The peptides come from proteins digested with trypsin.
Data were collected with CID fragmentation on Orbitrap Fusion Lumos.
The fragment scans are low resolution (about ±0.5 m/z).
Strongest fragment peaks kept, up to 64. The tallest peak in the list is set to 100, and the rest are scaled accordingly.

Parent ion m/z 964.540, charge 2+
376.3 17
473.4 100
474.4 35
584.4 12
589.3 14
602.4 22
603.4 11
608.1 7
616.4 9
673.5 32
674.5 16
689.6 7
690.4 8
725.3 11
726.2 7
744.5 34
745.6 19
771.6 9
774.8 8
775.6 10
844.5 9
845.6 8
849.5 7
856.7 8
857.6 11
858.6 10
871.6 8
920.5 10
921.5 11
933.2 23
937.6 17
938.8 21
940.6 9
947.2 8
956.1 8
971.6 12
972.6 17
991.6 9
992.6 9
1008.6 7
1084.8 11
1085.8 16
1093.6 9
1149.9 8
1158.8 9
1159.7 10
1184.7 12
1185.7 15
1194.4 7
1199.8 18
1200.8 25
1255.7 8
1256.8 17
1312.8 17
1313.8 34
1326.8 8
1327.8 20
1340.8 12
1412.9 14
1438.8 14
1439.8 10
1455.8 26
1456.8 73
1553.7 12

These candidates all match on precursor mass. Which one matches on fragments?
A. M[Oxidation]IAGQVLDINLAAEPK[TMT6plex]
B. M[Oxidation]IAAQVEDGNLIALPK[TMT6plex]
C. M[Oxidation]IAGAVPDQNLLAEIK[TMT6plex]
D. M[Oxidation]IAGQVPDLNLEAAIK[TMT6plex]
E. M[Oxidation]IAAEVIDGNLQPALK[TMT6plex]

A fits best.

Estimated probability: 0.99
Identified fragments:
mz,ion
376.3,y1
473.4,y2
474.4,y2 iso1
584.4,y3-H2O
602.4,y3
603.4,y3 iso1
616.4,b6
673.5,y4
674.5,y4 iso1
744.5,y5
745.6,y5 iso1
844.5,b8
857.6,y6
940.6,b9-NH3
971.6,y7
1084.8,y8
1184.7,b11
1199.8,y9
1255.7,b12
1312.8,y10
1326.8,b13
1438.8,b14-NH3
1439.8,b14-NH3 iso1
1455.8,b14